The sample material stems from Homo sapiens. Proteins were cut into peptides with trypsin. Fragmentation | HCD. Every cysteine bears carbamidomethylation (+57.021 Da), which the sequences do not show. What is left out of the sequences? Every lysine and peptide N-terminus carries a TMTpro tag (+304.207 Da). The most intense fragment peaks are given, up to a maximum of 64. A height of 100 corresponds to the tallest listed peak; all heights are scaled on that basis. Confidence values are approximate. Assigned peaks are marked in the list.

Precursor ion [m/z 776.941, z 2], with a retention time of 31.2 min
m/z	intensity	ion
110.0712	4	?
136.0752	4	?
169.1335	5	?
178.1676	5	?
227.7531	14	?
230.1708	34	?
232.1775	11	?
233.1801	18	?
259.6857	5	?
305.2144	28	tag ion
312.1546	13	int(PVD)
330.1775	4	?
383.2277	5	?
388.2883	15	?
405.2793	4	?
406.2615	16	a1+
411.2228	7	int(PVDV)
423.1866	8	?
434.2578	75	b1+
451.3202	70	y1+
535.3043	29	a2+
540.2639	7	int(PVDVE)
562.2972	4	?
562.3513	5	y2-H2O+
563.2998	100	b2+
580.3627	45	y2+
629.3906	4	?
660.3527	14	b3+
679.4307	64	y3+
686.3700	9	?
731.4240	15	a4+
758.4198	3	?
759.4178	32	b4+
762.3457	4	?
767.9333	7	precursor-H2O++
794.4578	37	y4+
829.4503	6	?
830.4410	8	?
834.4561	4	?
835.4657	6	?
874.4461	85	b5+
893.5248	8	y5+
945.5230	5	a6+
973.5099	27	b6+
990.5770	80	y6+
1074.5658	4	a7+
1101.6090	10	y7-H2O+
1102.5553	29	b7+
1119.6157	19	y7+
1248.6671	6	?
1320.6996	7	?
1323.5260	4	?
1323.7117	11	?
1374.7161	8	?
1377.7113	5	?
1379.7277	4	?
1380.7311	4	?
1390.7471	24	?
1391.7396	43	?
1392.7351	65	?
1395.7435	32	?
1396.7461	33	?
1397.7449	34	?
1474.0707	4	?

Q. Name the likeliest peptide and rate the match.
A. EEPVDVEK [very high, 99%]

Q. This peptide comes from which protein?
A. Putative HERC2-like protein 3 (HERC2P3, Q9BVR0), residues 373 to 380 (other genes whose proteins hold it: 1).

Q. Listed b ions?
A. b1, b2, b3, b4, b5, b6 and b7.

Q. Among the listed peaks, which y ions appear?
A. y1, y2, y3, y4, y5, y6 and y7.